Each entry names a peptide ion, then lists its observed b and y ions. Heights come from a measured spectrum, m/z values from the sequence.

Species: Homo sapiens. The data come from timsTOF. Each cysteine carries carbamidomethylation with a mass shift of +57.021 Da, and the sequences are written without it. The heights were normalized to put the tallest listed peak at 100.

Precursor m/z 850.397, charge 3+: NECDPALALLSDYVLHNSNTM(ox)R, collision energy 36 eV
244.09	60	b2
404.12	32	b3
438.19	45	y7²⁺
519.15	100	b4
616.20	44	b5
624.28	32	y5
687.24	16	b6
726.83	32	y12²⁺
738.32	33	y6
783.37	31	y13²⁺
800.32	34	b7
839.91	52	y14²⁺
871.36	21	b8
875.38	20	y7
875.43	75	y15²⁺
931.98	50	y16²⁺
963.46	36	b17²⁺
967.49	42	y17²⁺
984.45	24	b9
988.46	14	y8
1016.02	64	y18²⁺
1073.53	49	y19²⁺
1097.53	16	b10
1153.55	79	y20²⁺
1184.56	20	b11
1218.07	23	y21²⁺
1250.59	17	y10
1299.59	17	b12
1452.65	16	y12
1462.65	17	b13

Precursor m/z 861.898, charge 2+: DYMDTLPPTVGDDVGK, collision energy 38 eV
279.10	57	b2
525.16	47	b4
590.28	30	y6
626.21	100	b5
689.35	22	y7
739.30	63	b6
790.39	39	y8
836.35	49	b7
887.45	74	y9
984.50	74	y10
1097.58	27	y11
1198.63	22	y12
1313.66	33	y13
1444.70	47	y14
1519.66	60	b14

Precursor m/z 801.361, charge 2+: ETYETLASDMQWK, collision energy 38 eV
231.10	32	b2
333.19	23	y2
394.16	75	b3
461.25	17	y3
523.20	31	b4
592.29	23	y4
624.25	30	b5
707.32	34	y5
737.34	14	b6
794.35	53	y6
808.37	14	b7
865.39	100	y7
978.47	46	y8
1079.52	48	y9
1208.56	24	y10
1371.62	13	y11

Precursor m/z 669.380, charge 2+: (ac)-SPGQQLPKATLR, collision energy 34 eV
288.20	17	y2
540.24	90	b5
653.33	15	b6
685.44	100	y6
798.52	33	y7
1050.56	6	b10
1163.64	15	b11

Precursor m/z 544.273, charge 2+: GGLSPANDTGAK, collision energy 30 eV
228.13	8	b3
275.17	20	y3
315.17	37	b4
376.22	33	y4
412.22	11	b5
491.25	15	y5
597.30	9	b7
605.29	25	y6
676.33	52	y7
712.33	14	b8
773.38	100	y8
813.37	22	b9
860.41	43	y9
870.40	15	b10

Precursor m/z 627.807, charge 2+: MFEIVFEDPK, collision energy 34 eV
244.17	31	y2
279.12	16	b2
359.19	26	y3
408.16	82	b3
488.24	17	y4
521.24	23	b4
620.31	28	b5
635.30	35	y5
734.37	100	y6
767.38	13	b6
847.46	43	y7
976.50	39	y8
1123.57	34	y9

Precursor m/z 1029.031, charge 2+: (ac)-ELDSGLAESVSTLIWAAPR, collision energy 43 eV
343.21	90	y3
400.17	96	b3
414.25	46	y4
544.22	49	b5
600.33	49	y5
657.31	41	b6
713.41	46	y6
728.35	51	b7
826.49	59	y7
857.39	24	b8
944.42	100	b9
1014.57	77	y9
1200.67	70	y11
1231.57	20	b12
1344.65	56	b13
1400.75	26	y13
1457.74	50	b14

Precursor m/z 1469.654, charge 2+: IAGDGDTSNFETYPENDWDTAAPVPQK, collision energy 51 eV
372.22	92	y3
529.23	42	b6
568.35	56	y5
630.27	49	b7
978.42	31	b10
1112.57	65	y10
1371.57	33	b13
1470.69	100	y13
1567.74	51	y14

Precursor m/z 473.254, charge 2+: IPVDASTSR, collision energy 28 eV
262.15	49	y2
363.20	36	y3
425.24	20	b4
450.23	26	y4
521.27	58	y5
583.31	14	b6
636.29	100	y6
684.36	22	b7
735.36	58	y7
771.39	34	b8
832.42	15	y8

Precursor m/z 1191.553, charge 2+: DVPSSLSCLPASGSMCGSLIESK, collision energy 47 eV
234.14	100	y2
363.19	44	y3
486.22	65	b5
599.30	46	b6
686.34	48	b7
846.37	23	b8
893.44	37	y8
959.45	42	b9
1024.48	35	y9
1056.50	33	b10
1127.54	52	b11
1168.53	23	y11
1255.57	37	y12
1271.59	44	b13
1423.66	55	y14
1536.74	32	y15

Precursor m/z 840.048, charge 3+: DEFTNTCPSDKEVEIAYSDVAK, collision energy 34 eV
218.15	21	y2
245.08	22	b2
317.22	21	y3
377.19	26	y7²⁺
392.15	10	b3
432.25	22	y4
433.73	20	y8²⁺
493.19	49	b4
498.26	26	y9²⁺
519.28	9	y5
607.24	10	b5
648.26	26	b11²⁺
676.36	15	y12²⁺
682.34	100	y6
708.28	17	b6
712.79	54	b12²⁺
733.87	21	y13²⁺
753.38	56	y7
762.32	72	b13²⁺
825.91	73	y15²⁺
826.84	32	b14²⁺
866.46	16	y8
868.31	10	b7
883.38	29	b15²⁺
905.93	12	y16²⁺
918.90	21	b16²⁺
956.45	32	y17²⁺
995.50	37	y9
1000.43	24	b17²⁺
1013.48	73	y18²⁺
1043.95	25	b18²⁺
1064.00	36	y19²⁺
1094.57	13	y10
1101.46	22	b19²⁺
1137.53	35	y20²⁺
1151.00	23	b20²⁺
1167.43	29	b10
1186.52	18	b21²⁺
1223.62	15	y11
1424.56	7	b12
1523.63	29	b13
1652.67	9	b14

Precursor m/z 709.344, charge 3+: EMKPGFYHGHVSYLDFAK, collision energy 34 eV
218.15	29	y2
261.09	21	b2
365.22	12	y3
389.19	25	b3
480.25	14	y4
486.24	10	b4
495.73	24	b8²⁺
540.28	23	y9²⁺
568.79	23	y10²⁺
592.77	15	b10²⁺
593.33	9	y5
637.32	30	y11²⁺
642.30	22	b11²⁺
685.82	30	b12²⁺
690.33	15	b6
718.85	17	y12²⁺
756.39	7	y6
792.39	11	y13²⁺
820.90	24	y14²⁺
823.89	12	b14²⁺
843.42	17	y7
869.42	100	y15²⁺
881.41	16	b15²⁺
933.47	13	y16²⁺
942.49	15	y8
954.94	15	b16²⁺
990.45	8	b8
990.46	21	b17²⁺
1079.55	9	y9
1136.57	14	y10
1184.53	27	b10
1273.63	10	y11

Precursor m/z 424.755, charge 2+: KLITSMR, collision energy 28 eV
242.19	3	b2
306.16	10	y2
355.27	11	b3
393.19	5	y3
456.32	14	b4
494.24	44	y4
607.32	100	y5
720.41	69	y6